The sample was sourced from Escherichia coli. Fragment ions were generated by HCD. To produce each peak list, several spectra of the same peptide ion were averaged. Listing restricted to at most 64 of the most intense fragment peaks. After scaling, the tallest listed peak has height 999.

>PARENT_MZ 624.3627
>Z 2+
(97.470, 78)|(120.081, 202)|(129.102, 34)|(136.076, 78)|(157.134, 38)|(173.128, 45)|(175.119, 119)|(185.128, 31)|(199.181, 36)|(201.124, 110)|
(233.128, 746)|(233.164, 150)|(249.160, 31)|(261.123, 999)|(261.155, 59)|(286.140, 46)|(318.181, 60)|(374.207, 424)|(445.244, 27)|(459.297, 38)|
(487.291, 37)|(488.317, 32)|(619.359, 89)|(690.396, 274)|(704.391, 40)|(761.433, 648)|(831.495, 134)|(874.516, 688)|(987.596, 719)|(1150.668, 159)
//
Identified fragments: y1 175.119, y4 488.317, y5 619.359, y6 690.396, y7 761.433, y8 874.516, y9 987.596, y10 1150.668, b2 261.123, b3 374.207, b4 487.291, a2 233.128, a4 459.297, int IA-CO 157.134, int LS-CO 173.128, int IA 185.128, int LS 201.124, int MILS 445.244, imm. Y 136.076
Candidates, best first:
1. PYIIAAMILSR, 99%
PTMs: none
Molecular formula: C58H98N14O14S
Explained intensity: 86%
Species: Escherichia coli
Residues the ladder does not order: I8-S10